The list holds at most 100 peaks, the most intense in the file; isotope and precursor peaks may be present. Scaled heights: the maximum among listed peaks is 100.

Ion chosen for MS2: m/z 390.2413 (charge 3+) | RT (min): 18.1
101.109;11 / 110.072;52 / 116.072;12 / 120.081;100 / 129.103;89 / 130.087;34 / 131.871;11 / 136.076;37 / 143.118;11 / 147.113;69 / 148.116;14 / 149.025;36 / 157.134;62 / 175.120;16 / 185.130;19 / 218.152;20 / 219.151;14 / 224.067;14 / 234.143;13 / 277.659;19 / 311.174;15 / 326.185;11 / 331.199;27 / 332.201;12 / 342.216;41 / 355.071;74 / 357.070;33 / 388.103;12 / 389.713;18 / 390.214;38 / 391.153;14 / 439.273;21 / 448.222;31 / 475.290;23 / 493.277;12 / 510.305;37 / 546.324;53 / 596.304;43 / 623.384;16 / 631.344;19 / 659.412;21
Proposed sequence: KVNPAIAGSLAK
Confidence: secure, 99%
Molecular formula: C52H93N15O15
Backbone bonds with an ion: 7 of 11
Source protein: Large ribosomal subunit protein uL30m (MRPL33, P20084)
Position in protein: 38-49
Taxon: Saccharomyces cerevisiae
Precursor neutral mass: 1167.702 Da
Fragment annotation: 129.10 (y1-H2O) | 147.11 (y1) | 546.32 (y6) | 342.22 (b3) | 510.31 (b5) | 130.09 (y1-NH3) | 475.29 (y5) | 439.27 (b4) | 659.41 (y7) | 218.15 (y2) | 623.38 (b6) | 311.17 (internal VNP) | 148.12 (y1 M+1) | 493.28 (b5-NH3) | 101.11 (a1)

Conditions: Sampled organism(s): Saccharomyces cerevisiae. The study screens AMPylated (and phosphorylated) proteins in yeast mitochondria from wild-type cells and cells lacking the SelO-family AMPylase Fmp40. Percoll-purified mitochondria from both strains were analysed label-free, alongside Trx3-myc pull-downs from both backgrounds. A role for Atp16 serine 29 modification in ATP synthase coupling was then tested with point mutants. Recorded for this sample: material: mitochondria; genotype: fmp40 deletion; method: Orbitrap Exploris 480, DDA positive mode. The sample was digested using trypsin. Peptide fragmentation: HCD.